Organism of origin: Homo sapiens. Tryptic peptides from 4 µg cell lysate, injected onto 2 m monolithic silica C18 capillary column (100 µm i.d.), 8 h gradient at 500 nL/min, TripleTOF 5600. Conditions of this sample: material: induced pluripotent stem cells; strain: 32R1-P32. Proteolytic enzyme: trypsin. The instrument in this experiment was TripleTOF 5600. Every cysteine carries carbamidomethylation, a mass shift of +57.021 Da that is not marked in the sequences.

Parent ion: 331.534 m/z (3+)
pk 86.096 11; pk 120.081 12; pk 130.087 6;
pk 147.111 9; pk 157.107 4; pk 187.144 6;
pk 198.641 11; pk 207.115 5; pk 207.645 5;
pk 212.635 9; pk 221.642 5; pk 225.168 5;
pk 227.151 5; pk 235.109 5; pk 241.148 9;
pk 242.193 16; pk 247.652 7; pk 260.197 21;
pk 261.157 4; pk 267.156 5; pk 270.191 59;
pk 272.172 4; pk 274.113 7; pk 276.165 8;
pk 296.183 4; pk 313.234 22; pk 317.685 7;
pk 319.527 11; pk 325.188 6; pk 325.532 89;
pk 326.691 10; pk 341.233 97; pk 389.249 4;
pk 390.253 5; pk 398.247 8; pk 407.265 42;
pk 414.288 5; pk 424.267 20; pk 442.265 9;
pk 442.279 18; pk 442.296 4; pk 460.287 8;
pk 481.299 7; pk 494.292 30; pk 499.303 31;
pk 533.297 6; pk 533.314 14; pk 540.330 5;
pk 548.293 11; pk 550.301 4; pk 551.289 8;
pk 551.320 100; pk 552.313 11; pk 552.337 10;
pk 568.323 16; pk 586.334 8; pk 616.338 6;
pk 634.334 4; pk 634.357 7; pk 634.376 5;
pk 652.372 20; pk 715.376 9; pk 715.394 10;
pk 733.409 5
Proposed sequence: RIATGSFLK (99%)
Modifications: none
Molecular formula: C45H77N13O12
Explained intensity: 78%
Backbone bonds with an ion: 7 of 8
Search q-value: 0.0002
What each peak is:
- 86.096: immonium L/I
- 120.081: immonium F
- 130.087: y1-17
- 147.111: y1
- 207.115: int SF-28
- 212.635: b4-18^2
- 221.642: b4^2
- 235.109: int SF
- 241.148: b5-18^2
- 242.193: a2
- 247.652: y4^2
- 260.197: y2
- 267.156: y5-18^2
- 270.191: b2
- 276.165: y5^2
- 313.234: a3
- 317.685: y6-18^2
- 325.532: precursor-18^3
- 326.691: y6^2
- 341.233: b3
- 407.265: y3
- 424.267: b4-18
- 442.279: b4
- 494.292: y4
- 499.303: b5
- 533.314: y5-18
- 551.320: y5
- 568.323: b6-18
- 586.334: b6
- 634.357: y6-18
- 652.372: y6
- 715.394: b7-18
- 733.409: b7